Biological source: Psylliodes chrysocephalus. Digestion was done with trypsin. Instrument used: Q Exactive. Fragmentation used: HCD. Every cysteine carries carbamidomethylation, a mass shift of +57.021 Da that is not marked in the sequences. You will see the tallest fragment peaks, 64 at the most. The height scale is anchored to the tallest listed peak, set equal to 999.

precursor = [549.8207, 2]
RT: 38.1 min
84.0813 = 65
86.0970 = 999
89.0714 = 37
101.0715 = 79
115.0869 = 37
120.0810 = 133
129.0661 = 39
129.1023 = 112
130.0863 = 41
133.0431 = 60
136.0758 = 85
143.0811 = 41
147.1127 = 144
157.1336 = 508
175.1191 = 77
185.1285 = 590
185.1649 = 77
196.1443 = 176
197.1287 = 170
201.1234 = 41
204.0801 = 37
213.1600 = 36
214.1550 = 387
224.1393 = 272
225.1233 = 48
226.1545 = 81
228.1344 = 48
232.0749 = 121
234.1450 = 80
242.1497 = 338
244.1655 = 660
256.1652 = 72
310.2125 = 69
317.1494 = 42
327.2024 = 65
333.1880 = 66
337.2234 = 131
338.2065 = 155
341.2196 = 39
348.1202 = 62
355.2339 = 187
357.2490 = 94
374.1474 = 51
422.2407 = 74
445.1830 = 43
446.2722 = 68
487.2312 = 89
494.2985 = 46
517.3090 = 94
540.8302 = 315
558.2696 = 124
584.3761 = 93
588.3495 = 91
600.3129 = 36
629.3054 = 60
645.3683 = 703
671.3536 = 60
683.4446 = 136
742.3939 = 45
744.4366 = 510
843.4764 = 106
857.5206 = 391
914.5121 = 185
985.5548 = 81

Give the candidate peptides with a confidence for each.
- LAACVNIIPK: firm

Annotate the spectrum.
ion	m/z
y1	147.1127
y2	244.1655
y3	357.2490
y5	584.3761
y6	683.4446
y7	843.4764
y7^2+	422.2407
y8	914.5121
y9	985.5548
b2	185.1285
b3	256.1652
b6	629.3054
b7	742.3939
y1-H2O	129.1023
y1-NH3	130.0863
y2-H2O	226.1545
a2	157.1336
VNI internal	327.2024
NII internal	341.2196
CVN internal	374.1474
ACVN internal	445.1830
CVNI internal	487.2312
Imm-K-NH3	84.0813
Imm-L/I	86.0970
Imm-C(cam)	133.0431

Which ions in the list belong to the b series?
b2, b3, b6 and b7.